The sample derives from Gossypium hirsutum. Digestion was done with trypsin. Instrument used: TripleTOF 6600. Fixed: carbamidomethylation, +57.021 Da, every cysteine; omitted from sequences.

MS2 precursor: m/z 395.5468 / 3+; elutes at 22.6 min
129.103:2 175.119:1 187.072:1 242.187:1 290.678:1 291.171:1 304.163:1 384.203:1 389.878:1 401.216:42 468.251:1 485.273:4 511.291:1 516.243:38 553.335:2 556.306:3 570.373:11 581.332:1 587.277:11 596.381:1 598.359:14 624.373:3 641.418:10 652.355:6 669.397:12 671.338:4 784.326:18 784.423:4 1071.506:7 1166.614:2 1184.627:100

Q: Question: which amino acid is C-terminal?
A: R = arginine.

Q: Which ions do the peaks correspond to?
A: 175.119: y1, 304.163: y2, 401.216: y3, 516.243: y4, 587.277: y5, 242.187: b2, 485.273: b4, 598.359: b5, 669.397: b6, 784.423: b7, 468.251: b4-NH3, 581.332: b5-NH3, 290.678: b5-H2O^2, 291.171: b5-NH3^2, 384.203: b7-NH3^2, 1184.627: p, 187.072: int AD

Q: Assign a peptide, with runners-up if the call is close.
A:
1. IKENLADPER (very strong)

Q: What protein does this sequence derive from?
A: Legumin A (LEGA, P09802), residues 335 to 344 (shared; other genes: 1).